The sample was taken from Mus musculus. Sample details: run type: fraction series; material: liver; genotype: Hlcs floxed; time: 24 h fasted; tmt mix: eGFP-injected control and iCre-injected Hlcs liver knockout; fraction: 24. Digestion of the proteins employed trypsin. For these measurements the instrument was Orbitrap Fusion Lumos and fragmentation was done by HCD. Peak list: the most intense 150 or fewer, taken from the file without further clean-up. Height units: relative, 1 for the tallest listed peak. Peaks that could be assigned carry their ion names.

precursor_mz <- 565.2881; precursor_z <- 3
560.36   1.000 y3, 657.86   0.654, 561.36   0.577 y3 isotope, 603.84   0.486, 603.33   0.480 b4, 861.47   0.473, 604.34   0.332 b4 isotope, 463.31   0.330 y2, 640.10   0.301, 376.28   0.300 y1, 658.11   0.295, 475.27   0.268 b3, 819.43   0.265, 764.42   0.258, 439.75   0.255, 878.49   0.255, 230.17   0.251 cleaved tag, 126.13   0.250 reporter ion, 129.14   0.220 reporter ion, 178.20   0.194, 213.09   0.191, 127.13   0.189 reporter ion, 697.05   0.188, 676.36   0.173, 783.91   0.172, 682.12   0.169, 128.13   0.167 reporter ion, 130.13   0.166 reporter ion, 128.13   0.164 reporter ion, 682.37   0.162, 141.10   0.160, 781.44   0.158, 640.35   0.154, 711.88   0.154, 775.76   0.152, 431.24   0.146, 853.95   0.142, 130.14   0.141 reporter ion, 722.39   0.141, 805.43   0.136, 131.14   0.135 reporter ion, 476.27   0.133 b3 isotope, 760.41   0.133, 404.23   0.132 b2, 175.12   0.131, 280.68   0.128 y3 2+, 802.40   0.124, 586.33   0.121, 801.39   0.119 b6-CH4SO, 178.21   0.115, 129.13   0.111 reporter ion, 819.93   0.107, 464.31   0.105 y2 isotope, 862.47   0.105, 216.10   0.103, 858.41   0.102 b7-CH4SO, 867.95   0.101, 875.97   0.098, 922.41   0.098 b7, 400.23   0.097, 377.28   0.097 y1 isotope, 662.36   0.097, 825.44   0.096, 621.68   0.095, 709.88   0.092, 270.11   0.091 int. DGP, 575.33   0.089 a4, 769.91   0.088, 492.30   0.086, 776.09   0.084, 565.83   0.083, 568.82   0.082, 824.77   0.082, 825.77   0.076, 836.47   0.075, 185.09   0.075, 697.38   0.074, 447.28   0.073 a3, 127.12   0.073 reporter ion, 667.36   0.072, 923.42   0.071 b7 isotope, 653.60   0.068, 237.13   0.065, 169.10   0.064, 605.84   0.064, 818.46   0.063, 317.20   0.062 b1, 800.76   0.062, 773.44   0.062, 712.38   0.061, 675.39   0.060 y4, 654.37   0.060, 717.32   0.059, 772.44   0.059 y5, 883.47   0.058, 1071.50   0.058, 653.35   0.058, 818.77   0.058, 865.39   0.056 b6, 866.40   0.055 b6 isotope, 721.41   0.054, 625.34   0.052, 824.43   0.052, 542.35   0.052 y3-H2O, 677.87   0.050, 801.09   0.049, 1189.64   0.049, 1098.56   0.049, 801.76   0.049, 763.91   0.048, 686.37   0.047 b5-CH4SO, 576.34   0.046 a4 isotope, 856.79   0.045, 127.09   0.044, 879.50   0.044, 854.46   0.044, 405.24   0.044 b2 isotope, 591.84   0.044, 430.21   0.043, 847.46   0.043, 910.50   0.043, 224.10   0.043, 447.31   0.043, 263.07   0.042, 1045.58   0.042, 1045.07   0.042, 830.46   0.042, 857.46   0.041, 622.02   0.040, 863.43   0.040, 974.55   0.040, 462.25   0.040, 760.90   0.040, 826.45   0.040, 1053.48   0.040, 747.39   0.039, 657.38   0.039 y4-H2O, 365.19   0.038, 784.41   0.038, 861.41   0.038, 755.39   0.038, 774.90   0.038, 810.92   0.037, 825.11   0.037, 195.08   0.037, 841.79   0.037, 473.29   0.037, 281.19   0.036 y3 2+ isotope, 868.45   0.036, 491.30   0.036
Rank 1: (+229.16)-SSAQM(+15.99)DGPDPSK(+229.16)
Confidence in the match: 0.99
Runners-up: n/a
PTMs: a TMT 6/10/11-plex tag on the N-terminus, oxidation on M5 and a TMT 6/10/11-plex tag on K12
Theoretical neutral mass: 1692.8394 Da
Precursor error: +1.8 ppm
Cleavages seen: 10 of 11
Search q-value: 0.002
Precursor neutral mass: 1692.842 Da
Stretches of unproven order: M5-D6